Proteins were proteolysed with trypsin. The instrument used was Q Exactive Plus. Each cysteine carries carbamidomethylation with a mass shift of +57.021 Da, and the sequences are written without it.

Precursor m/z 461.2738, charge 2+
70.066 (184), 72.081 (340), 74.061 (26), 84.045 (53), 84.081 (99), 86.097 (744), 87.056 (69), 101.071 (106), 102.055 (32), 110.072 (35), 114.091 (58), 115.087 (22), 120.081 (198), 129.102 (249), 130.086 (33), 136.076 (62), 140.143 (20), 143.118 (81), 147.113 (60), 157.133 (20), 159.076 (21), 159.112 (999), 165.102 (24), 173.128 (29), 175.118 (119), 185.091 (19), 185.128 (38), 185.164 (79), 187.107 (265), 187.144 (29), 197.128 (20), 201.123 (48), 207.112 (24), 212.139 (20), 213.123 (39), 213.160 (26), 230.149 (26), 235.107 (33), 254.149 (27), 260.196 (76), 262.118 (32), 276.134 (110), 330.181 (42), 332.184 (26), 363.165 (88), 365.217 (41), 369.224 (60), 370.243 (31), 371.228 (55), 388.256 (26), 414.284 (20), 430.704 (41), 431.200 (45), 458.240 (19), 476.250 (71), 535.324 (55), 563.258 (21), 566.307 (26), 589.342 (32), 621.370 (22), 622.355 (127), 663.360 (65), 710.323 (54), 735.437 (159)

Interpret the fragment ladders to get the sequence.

From precursor m/z 461.2738 and charge 2+, the neutral mass comes to 920.533 Da.

y series, read from the C-terminus, starting from water plus a proton (19.018):
y1 147.113: +128.095 = K
y2 260.196: +113.083 = L/I
y3 388.256: +128.060 = Q
y4 535.324: +147.068 = F
y5 622.355: +87.031 = S
y6 735.437: +113.082 = L/I
Gap between the last y ion and the whole peptide (MH+): 186.10 = a gap (could be S + V, in either order)

Sequence with mass gaps: [186.10 Da]LSFQLK. Each L may be isoleucine.

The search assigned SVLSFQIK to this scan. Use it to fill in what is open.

SV accounts for the 186.10 gap (calc. 186.100).
Whole peptide: calculated 920.533 Da, measured 920.533.

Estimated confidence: 0.99
Peak labels: 147.113 y1 | 260.196 y2 | 388.256 y3 | 535.324 y4 | 622.355 y5 | 735.437 y6 | 187.107 b2 | 129.102 y1-H2O | 130.086 y1-NH3 | 370.243 y3-H2O | 371.228 y3-NH3 | 159.112 a2 | 173.128 internal LS-CO | 185.164 internal VL-CO | 201.123 internal LS | 207.112 internal SF-CO | 213.160 internal VL | 235.107 internal SF | 276.134 internal FQ | 363.165 internal SFQ | 476.250 internal LSFQ | 72.081 immonium V | 84.045 immonium Q-NH3 | 84.081 immonium K-NH3 | 86.097 immonium L/I | 101.071 immonium Q | 120.081 immonium F